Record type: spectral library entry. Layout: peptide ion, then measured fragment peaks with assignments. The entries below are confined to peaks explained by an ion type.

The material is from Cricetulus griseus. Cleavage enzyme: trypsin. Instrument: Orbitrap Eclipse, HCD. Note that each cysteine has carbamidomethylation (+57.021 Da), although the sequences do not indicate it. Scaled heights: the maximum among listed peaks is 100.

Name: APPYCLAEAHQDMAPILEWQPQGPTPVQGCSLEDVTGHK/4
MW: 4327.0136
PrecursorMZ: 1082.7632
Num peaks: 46
159.092 11 immonium W
169.097 18 b(2)
226.119 8 internal QP
283.141 8 internal PQG
315.146 7 internal WQ
324.229 5 internal PIL
341.194 5 y(3)
442.242 7 y(4)
453.272 10 internal PILE
481.242 9 internal PQGPT
541.311 6 y(5)
639.352 4 internal PILEW
656.338 5 y(6)
742.820 15 b(13) 2+
743.322 15 b(13) 2+ isotope
763.869 16 y(14) 2+
764.370 17 y(14) 2+ isotope
767.410 9 internal PILEWQ
778.339 9 b(14) 2+
778.841 10 b(14) 2+ isotope
785.379 6 y(7)
862.919 6 y(16) 2+
883.410 7 b(16) 2+
883.909 10 b(16) 2+ isotope
891.430 14 y(17) 2+
891.932 17 y(17) 2+ isotope
902.411 5 b(8)
939.947 6 b(17) 2+
940.450 8 b(17) 2+ isotope
985.497 6 y(9)
994.981 5 y(19)-H2O 2+
1003.986 63 y(19) 2+
1004.486 100 y(19) 2+ isotope
1059.507 8 y(20)-NH3 2+
1161.549 9 b(20) 2+
1202.548 17 y(11)
1313.584 7 y(12)-NH3
1330.608 9 y(12)
1387.184 5 y(25) 2+
1484.631 8 b(13)
1485.634 9 b(13) isotope
1526.729 20 y(14)
1555.668 12 b(14)
1556.671 13 b(14) isotope
1724.828 7 y(16)
1781.849 8 y(17)
P(correct): 99%

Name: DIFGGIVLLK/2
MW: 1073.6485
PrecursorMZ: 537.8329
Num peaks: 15
120.081 33 immonium F
129.102 11 y(1)-H2O
147.113 15 y(1)
201.124 100 a(2)
229.119 23 b(2)
260.197 6 y(2)
327.203 7 internal GGIV
373.282 7 y(3)
423.777 8 y(8) 2+
472.350 5 y(4)
490.230 6 b(5)
642.455 10 y(6)
699.477 39 y(7)
702.384 6 b(7)
846.545 68 y(8)
P(correct): 99%

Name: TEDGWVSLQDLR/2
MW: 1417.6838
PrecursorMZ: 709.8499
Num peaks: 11
159.092 28 immonium W
175.119 42 y(1)
203.103 40 a(2)
213.087 50 b(2)-H2O
231.098 30 b(2)
288.203 38 y(2)
731.406 100 y(6)
830.474 93 y(7)
1016.562 29 y(8)
1073.575 24 y(9)
1188.605 46 y(10)
P(correct): 99%

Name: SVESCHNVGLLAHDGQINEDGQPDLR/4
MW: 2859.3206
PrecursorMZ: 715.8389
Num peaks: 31
159.113 39 a(2)
175.119 11 y(1)
186.088 6 internal GQ
187.108 17 b(2)
200.140 10 internal IN-CO
228.135 9 internal IN
244.093 10 internal NE
250.646 22 y(4) 2+
288.204 77 y(2)
403.231 8 y(3)
500.284 100 y(4)
685.364 38 y(6)
760.348 11 b(14) 2+
788.865 9 b(15) 2+
797.374 13 y(14) 2+
800.391 35 y(7)
814.316 6 b(7)
852.893 78 b(16) 2+
909.436 30 b(17) 2+
911.425 6 y(8)-H2O
913.387 8 b(8)
929.434 19 y(8)
966.458 26 b(18) 2+
970.407 8 b(9)
1030.978 9 b(19) 2+
1043.477 11 y(9)
1079.980 6 b(20)-NH3 2+
1083.491 9 b(10)
1172.520 6 b(22)-NH3 2+
1196.574 6 b(11)
1267.611 7 b(12)
P(correct): 99%

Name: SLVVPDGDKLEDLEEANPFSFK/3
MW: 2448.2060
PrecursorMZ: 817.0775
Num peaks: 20
173.128 32 a(2)
201.124 66 b(2)
300.192 74 b(3)
371.267 7 a(4)
381.214 8 y(3)
399.261 8 b(4)
513.233 8 internal PDGDK
625.335 21 y(5)
810.421 13 y(7)
919.948 13 y(16) 2+
939.461 13 y(8)
1025.986 100 y(18) 2+
1068.506 12 y(9)
1075.520 20 y(19) 2+
1125.050 9 y(20) 2+
1125.558 14 y(20) 2+ isotope
1164.557 8 y(10)-NH3
1181.589 10 y(10)
1425.652 8 y(12)
1426.649 12 y(12) isotope
P(correct): 99%

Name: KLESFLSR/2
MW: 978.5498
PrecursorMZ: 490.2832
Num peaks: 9
102.055 7 immonium E
120.081 100 immonium F
158.093 6 y(1)-NH3
175.119 49 y(1)
262.152 7 y(2)
481.768 11 p-NH3 2+
609.336 15 y(5)
738.379 41 y(6)
851.462 35 y(7)
P(correct): 99%